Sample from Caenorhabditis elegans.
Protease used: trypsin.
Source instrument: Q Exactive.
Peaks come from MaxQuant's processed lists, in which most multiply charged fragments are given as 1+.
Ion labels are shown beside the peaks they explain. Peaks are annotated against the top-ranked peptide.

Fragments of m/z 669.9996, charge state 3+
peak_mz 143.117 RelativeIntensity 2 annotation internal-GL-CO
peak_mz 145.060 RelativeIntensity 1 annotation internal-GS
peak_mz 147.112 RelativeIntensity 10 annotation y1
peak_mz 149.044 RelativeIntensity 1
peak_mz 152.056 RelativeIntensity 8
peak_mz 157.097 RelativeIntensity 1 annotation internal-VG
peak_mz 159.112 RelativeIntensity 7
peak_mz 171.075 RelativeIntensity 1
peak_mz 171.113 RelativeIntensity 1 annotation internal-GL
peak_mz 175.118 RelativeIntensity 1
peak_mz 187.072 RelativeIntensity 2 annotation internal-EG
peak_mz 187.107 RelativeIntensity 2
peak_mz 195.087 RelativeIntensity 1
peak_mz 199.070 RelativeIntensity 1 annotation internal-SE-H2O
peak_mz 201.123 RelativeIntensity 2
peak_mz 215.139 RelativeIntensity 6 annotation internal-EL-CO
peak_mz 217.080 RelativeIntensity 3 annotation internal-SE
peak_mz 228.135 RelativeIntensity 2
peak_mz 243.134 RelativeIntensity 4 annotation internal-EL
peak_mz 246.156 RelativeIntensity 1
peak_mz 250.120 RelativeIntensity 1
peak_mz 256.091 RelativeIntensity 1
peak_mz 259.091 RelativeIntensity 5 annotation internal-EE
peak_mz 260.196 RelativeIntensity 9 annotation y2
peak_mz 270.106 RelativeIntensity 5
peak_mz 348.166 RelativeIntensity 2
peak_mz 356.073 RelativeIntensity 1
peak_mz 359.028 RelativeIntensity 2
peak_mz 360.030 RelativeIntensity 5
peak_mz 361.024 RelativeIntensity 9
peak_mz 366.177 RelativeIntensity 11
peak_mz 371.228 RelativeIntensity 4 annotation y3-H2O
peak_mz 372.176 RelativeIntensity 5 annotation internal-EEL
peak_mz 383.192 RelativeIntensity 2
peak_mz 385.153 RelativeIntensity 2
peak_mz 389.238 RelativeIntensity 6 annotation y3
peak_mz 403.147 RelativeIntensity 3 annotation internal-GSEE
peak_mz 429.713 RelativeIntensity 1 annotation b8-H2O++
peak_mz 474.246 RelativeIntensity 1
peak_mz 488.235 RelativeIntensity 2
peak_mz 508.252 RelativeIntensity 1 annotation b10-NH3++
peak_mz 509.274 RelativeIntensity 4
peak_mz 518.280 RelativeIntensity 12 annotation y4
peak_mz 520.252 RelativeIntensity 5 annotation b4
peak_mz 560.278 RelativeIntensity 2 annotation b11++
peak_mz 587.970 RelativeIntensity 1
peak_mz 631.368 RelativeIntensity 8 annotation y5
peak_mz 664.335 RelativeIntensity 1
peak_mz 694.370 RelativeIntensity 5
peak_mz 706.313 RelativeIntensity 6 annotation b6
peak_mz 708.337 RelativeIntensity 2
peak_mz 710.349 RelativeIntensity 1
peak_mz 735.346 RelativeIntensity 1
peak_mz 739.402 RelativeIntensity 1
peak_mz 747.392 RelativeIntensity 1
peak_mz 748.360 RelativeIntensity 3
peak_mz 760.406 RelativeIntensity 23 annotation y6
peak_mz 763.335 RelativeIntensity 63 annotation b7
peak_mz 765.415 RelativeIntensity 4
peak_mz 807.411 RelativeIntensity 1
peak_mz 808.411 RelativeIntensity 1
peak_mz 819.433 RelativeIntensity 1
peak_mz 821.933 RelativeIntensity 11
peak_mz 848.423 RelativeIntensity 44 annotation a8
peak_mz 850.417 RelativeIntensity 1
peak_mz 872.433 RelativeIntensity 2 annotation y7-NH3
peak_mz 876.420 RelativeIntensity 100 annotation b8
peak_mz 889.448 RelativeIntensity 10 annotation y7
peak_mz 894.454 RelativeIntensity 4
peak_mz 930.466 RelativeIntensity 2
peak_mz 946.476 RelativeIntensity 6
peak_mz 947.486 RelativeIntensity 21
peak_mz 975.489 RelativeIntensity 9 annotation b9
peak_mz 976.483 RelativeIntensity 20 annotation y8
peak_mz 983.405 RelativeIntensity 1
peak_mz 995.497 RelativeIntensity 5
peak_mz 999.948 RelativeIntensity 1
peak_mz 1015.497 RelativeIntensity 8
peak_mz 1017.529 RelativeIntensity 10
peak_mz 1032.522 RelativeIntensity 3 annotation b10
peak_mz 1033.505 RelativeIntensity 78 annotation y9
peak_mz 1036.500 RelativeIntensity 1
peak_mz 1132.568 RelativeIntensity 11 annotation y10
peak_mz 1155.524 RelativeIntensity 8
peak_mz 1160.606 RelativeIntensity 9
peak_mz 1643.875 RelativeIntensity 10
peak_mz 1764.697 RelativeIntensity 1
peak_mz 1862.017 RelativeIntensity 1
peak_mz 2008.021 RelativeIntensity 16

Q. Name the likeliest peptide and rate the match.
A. ARYEGEGLVGSEELEELK, probability 99%

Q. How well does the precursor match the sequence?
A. With a calculated m/z of 670.0005, the error comes to -1.3 ppm.

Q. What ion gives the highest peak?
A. Ion: b8. m/z: 876.420. Corresponds to the first 8 residues (ARYEGEGL), charge 1+.

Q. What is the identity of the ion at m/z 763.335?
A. m/z 763.335 = b7; the first 7 residues (ARYEGEG), charge 1+.

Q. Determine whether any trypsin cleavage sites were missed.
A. Missed cleavages: 1; C-terminal to R2.